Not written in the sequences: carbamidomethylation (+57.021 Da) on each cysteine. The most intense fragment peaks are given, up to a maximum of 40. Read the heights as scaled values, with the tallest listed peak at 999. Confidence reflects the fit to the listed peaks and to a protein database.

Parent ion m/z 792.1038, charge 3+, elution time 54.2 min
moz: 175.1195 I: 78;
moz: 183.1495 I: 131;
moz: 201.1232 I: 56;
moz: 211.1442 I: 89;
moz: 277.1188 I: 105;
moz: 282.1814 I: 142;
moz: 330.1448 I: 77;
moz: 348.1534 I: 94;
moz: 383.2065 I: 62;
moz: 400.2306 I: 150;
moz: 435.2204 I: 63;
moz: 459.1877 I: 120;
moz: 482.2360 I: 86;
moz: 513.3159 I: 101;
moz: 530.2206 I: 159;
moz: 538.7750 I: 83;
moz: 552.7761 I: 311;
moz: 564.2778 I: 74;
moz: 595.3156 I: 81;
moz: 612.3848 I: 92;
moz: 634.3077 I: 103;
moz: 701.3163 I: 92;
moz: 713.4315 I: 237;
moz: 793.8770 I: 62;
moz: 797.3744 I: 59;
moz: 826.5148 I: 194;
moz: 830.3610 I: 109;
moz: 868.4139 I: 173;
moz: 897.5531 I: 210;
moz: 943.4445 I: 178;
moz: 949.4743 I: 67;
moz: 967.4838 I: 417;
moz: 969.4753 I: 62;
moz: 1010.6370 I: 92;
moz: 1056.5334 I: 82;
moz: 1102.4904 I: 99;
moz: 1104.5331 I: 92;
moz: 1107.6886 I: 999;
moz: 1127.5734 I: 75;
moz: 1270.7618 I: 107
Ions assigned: 1107.6886 -> y11; 967.4838 -> b10; 552.7761 -> b11^2+; 713.4315 -> y7; 897.5531 -> y9; 826.5148 -> y8; 868.4139 -> b9; 400.2306 -> y4; 282.1814 -> int(PLA); 183.1495 -> int(PL-CO); 1270.7618 -> y12; 634.3077 -> b12^2+; 513.3159 -> y5; 1010.6370 -> y10; 612.3848 -> y6; 211.1442 -> int(PL); 482.2360 -> b5; 595.3156 -> b6; 175.1195 -> y1; 949.4743 -> b10-H2O; 383.2065 -> y4-NH3; 797.3744 -> b8; 201.1232 -> b2
Proposed peptides:
- VTGSHISDAVHYPLALTVLPGAR (confidence 99%)
Modified residues: none | Mass error: +3.8 ppm | Matched intensity: 71% | Bond coverage: 16 of 22 | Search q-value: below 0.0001

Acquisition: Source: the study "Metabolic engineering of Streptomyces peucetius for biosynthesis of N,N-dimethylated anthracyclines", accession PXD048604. The sample analysed here came from Streptomyces peucetius subsp. caesius. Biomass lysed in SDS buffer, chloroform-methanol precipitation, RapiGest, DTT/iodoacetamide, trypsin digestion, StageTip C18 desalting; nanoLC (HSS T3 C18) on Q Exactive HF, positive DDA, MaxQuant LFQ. Digest: trypsin. Which instrument and fragmentation? Q Exactive HF and HCD.